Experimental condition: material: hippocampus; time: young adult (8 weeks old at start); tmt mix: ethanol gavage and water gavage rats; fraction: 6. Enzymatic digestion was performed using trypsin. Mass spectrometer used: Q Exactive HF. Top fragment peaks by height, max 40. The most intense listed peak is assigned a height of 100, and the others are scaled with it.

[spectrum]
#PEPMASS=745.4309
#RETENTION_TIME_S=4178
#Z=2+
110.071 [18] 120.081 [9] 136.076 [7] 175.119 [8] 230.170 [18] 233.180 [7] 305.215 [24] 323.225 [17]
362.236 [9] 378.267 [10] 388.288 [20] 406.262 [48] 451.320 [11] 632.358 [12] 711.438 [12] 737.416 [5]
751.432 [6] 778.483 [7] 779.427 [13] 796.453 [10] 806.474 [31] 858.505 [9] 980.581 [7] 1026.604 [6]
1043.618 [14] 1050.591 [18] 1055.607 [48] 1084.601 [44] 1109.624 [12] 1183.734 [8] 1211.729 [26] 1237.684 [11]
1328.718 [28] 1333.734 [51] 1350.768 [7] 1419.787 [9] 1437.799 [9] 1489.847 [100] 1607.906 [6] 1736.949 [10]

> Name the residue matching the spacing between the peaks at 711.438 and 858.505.
Here the gap is 147.067, a match for phenylalanine (F) with its residue mass of 147.068.

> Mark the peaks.
711.438 y3+, 858.505 y4+, 1084.601 y6+, 406.262 b1+, 632.358 b3+, 779.427 b4+, 1211.729 b5+, 378.267 a1+, 751.432 a4+, 1183.734 a5+, 1489.847 parent+, 806.474 internal-PEFK(tmtpro), 120.081 imm. F, 136.076 imm. Y, 305.215 intact tag

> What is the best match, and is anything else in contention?
(tmtpro)-TPEFK(tmtpro)PY
Estimated confidence: highly likely

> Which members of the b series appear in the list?
b1, b3, b4 and b5.

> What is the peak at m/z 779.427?
m/z 779.427 is due to b4+, that is, the first 4 residues (TPEF), charge 1+.

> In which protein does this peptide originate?
MAGUK p55 subfamily member 3 (Mpp3, O88954), residues 493 to 499.

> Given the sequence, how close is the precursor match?
Against the calculated m/z of 745.4310, the error is -0.1 ppm.